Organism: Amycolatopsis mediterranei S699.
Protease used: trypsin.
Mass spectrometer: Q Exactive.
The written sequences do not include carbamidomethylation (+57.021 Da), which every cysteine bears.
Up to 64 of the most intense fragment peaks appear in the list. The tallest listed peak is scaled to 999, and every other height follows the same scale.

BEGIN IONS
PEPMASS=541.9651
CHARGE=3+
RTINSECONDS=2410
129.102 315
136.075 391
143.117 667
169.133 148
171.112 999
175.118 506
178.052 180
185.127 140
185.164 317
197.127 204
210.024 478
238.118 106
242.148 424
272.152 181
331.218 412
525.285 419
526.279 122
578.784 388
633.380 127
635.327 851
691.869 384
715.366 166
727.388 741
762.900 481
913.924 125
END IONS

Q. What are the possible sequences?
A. VAALLEQAGIDPDRR
Certainty: firm
Runners-up: none close

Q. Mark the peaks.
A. a2 = 143.117; b2 = 171.112; y1 = 175.118; internal AL = 185.127; b3 = 242.148; y4^2+ = 272.152; y2 = 331.218; y4-18 = 525.285; y10^2+ = 578.784; y11^2+ = 635.327; y12^2+ = 691.869; y13^2+ = 727.388; y14^2+ = 762.900

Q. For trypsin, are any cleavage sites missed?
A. n = 1; after R14.

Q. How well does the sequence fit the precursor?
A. theoretical_mz=541.9653; error=-0.3 ppm.

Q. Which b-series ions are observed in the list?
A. b2 and b3.